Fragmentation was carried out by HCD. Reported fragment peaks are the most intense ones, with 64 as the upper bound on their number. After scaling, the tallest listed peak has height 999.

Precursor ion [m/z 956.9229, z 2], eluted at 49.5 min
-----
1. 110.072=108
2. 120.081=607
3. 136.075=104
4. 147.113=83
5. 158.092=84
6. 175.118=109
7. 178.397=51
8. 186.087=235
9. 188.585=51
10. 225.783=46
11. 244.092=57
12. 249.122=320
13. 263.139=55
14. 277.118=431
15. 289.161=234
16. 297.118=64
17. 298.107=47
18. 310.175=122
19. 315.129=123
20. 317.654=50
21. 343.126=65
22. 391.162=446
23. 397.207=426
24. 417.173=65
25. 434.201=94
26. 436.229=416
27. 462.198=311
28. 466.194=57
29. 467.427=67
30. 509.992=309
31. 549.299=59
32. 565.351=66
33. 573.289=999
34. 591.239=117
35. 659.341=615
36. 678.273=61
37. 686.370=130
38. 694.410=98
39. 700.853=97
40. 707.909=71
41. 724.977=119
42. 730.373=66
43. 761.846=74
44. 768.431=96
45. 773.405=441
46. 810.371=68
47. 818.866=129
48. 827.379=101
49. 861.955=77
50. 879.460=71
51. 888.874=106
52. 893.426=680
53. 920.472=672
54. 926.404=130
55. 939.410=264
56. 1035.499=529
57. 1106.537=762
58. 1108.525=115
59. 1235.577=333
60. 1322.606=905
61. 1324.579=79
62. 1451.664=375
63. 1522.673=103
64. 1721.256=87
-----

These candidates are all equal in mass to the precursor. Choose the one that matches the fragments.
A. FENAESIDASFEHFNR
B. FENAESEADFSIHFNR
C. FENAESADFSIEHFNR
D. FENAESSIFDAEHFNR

Answer: B, FENAESEADFSIHFNR.

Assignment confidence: 99%
Labelled peaks:
y4	573.289
y11	1322.606
y9	1106.537
y7	920.472
Imm-F	120.081
y8	1035.499
b3	391.162
y6	773.405
b2	277.118
y3	436.229
y12	1451.664
y10	1235.577
a2	249.122
b4	462.198
int NA	186.087
y2	289.161
y5	686.370
y14 2+	818.866
int ENA	315.129
b5	591.239
y1	175.118
Imm-H	110.072
y13	1522.673
a4	434.201
y1-NH3	158.092
y13 2+	761.846
int ENA-H2O	297.118
b6	678.273
int EN	244.092